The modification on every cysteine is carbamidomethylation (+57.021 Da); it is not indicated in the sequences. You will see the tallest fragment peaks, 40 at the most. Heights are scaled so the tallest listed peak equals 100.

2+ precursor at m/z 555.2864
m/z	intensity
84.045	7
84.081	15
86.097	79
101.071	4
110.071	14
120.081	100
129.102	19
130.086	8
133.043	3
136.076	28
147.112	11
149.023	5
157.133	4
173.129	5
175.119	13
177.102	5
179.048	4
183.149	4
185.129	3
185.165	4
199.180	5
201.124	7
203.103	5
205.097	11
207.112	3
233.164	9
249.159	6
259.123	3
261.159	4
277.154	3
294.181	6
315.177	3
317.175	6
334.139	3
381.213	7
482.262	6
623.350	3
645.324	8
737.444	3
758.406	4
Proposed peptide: FGFIYTSFK (prob. 99%)
PTMs: none
Elemental formula: C57H76N10O13
Calculated mass: 1108.5593 Da
Error: -1.0 ppm
Share of listed intensity explained: 73%
Neutral mass: 1108.558 Da
Matched peaks: imm. K-NH3 at 84.08 | imm. L/I at 86.10 | imm. F at 120.08 | y1-H2O at 129.10 | y1-NH3 at 130.09 | imm. Y at 136.08 | y1 at 147.11 | a2 at 177.10 | b2 at 205.10 | int(FI-CO) at 233.16 | int(FI) at 261.16 | y2-NH3 at 277.15 | y2 at 294.18 | y3 at 381.21 | y4 at 482.26 | y5 at 645.32 | y6 at 758.41

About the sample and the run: The specimen is from Schistosoma mansoni. Recorded for this sample: material: male head; time: adult, 45 days after mouse infection; sex: male. The enzyme used for digestion was trypsin.